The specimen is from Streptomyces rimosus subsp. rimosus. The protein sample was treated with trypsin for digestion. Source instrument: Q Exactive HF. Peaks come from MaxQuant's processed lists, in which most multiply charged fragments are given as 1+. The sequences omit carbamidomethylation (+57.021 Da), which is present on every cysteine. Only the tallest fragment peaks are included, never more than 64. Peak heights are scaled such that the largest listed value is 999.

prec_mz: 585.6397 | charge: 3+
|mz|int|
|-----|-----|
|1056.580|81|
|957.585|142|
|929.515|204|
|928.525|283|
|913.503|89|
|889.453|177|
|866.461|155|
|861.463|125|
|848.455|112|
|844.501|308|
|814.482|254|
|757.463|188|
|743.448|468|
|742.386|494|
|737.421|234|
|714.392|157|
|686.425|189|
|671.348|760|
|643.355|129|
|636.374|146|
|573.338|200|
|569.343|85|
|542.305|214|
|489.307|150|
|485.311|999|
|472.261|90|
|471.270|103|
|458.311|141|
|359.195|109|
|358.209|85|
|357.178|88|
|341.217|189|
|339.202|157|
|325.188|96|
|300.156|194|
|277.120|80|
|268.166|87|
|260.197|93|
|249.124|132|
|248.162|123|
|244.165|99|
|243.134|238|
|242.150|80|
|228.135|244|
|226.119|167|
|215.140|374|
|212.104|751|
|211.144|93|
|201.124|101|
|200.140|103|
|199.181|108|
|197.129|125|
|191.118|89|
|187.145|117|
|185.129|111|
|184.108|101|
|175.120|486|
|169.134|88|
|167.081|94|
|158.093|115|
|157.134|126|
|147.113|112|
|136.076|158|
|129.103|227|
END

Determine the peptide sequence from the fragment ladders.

The precursor at m/z 585.6397 with charge 3+ has a neutral mass of 1753.897 Da.

Here is the y series, read from the C-terminus and starting from water plus a proton (19.018):
y1 147.113: +128.095 = K
y2 248.162: +101.049 = T
y4 489.307: +241.145 = tentatively L/I + Q, order unknown
y5 636.374: +147.067 = F
y6 737.421: +101.047 = T
y7 866.461: +129.040 = E
Final y -> MH+: 888.44 = residues left unassigned

b series, reading in from the N-terminus, initial value a proton (1.007):
b? 471.270: +470.263 = residues left unassigned
b? 542.305: +71.035 = A
b? 671.348: +129.043 = E
b? 742.386: +71.038 = A
b? 889.453: +147.067 = F

Result: [gap 470.263]AEAFETF[gap 241.145]TK, incomplete where a mass is shown.

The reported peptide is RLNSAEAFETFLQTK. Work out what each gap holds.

470.263: RLNS, 470.260 by calculation
241.145: LQ, 241.143 by calculation
Its calculated mass is 1753.900 Da, and the precursor gives 1753.897.

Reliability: confident, 99%
Interpreted peaks:
  129.103 y1-H2O+
  147.113 y1+
  184.108 b3-NH3++
  248.162 y2+
  358.209 y3-H2O+
  359.195 y3-NH3+
  471.270 b4+
  489.307 y4+
  542.305 b5+
  636.374 y5+
  643.355 a6+
  671.348 b6+
  714.392 a7+
  737.421 y6+
  742.386 b7+
  848.455 y7-H2O+
  861.463 a8+
  866.461 y7+
  889.453 b8+